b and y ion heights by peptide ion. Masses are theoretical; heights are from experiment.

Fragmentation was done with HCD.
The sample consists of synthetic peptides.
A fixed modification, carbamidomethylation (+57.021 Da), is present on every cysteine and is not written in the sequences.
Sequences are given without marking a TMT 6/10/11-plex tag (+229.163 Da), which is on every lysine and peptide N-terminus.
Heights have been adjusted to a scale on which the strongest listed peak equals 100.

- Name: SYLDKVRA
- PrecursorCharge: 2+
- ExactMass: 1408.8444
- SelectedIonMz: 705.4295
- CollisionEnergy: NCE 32
246.156:5 (y2)
317.202:22 (b1)
345.224:6 (y3)
351.745:49 (y4 2+)
409.258:2 (y5 2+)
465.800:2 (y6 2+)
480.266:9 (b2)
533.321:3 (b5 2+)
547.332:6 (y7 2+)
582.855:7 (b6 2+)
593.350:10 (b3)
660.906:80 (b7 2+)
702.482:91 (y4)
708.377:100 (b4)
817.509:9 (y5)
930.593:7 (y6)
1065.635:2 (b5)
1093.657:13 (y7)
1164.703:3 (b6)

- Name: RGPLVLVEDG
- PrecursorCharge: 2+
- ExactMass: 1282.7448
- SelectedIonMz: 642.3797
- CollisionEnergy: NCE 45
191.066:15 (y2)
320.109:3 (y3)
376.753:100 (b5 2+)
386.271:15 (b1)
433.295:91 (b6 2+)
443.293:4 (b2)
482.829:22 (b7 2+)
540.346:3 (b3)
547.350:11 (b8 2+)
604.864:11 (b9 2+)
653.430:28 (b4)
752.498:61 (b5)
865.582:38 (b6)
964.651:4 (b7)

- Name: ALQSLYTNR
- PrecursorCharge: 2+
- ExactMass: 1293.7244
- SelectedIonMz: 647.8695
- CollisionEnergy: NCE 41
175.119:71 (y1)
289.162:13 (y2)
301.207:70 (b1)
390.210:11 (y3)
414.291:45 (b2)
542.350:58 (b3)
553.273:12 (y4)
629.382:100 (b4)
666.357:9 (y5)
742.466:51 (b5)
753.389:18 (y6)
881.448:16 (y7)
905.529:13 (b6)
994.532:18 (y8)
1006.577:3 (b7)